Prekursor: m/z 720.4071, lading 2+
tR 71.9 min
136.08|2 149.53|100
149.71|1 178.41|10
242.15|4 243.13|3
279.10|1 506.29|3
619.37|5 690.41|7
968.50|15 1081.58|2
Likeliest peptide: (+304.21)-SNLAYDIVQL
Match probability: 99%
Modifications: a TMTpro tag on the N-terminus
Monoisotopic mass: 1438.7992 Da
Precursor mass error: +0.3 ppm
Intensity explained: 27%
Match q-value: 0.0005
Protein: Heat shock 70 kDa protein 4 (HSPA4, P34932)
Position in protein: 85-94
Taxon: Homo sapiens
Precursor neutral mass: 1438.800 Da
Cleavage: one end was not made by the enzyme
Assignments: immonium Y at 136.08, y2-H2O at 242.15, y2-NH3 at 243.13, b2 at 506.29, b3 at 619.37, b4 at 690.41, b6 at 968.50, b7 at 1081.58

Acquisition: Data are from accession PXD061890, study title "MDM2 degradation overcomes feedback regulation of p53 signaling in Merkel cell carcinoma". The sample material stems from Homo sapiens. Protease for the digest: trypsin. Which instrument and fragmentation? Orbitrap Fusion Lumos and HCD.